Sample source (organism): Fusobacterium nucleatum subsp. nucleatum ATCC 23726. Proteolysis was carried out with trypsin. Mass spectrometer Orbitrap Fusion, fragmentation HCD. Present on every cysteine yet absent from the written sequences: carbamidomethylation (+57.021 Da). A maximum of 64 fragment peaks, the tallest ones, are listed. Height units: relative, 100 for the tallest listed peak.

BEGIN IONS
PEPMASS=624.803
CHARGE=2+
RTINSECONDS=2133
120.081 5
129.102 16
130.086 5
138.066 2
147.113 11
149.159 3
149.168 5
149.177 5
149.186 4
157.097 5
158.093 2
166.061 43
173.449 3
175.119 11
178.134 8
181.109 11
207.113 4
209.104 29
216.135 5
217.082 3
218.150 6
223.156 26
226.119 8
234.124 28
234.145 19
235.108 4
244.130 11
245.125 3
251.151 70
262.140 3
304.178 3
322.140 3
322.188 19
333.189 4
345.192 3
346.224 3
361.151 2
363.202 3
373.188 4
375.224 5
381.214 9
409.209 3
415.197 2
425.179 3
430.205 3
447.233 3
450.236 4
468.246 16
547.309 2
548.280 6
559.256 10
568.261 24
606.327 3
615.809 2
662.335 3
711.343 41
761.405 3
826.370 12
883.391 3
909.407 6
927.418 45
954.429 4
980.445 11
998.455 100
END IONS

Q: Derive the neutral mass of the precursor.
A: The neutral mass is 1247.591 Da, from (m/z − 1.00728) × 2.

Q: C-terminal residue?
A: Arginine (R).

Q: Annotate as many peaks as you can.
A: 158.093 [y_1-NH3] | 175.119 [y_1] | 181.109 [internal HA-CO] | 209.104 [internal HA] | 217.082 [internal TD] | 223.156 [a_2] | 245.125 [y_2-NH3] | 251.151 [b_2] | 304.178 [b_3-H2O] | 322.188 [b_3] | 333.189 [y_3] | 425.179 [internal HATD] | 430.205 [y_4-NH3] | 447.233 [y_4] | 548.280 [y_5] | 559.256 [y_10-H2O 2+] | 568.261 [y_10 2+] | 711.343 [y_6] | 826.370 [y_7] | 909.407 [y_8-H2O] | 927.418 [y_8] | 980.445 [y_9-H2O] | 998.455 [y_9]

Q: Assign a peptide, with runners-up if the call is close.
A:
  IHATDYTNASR, probability 99%

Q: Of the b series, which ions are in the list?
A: b2 and b3.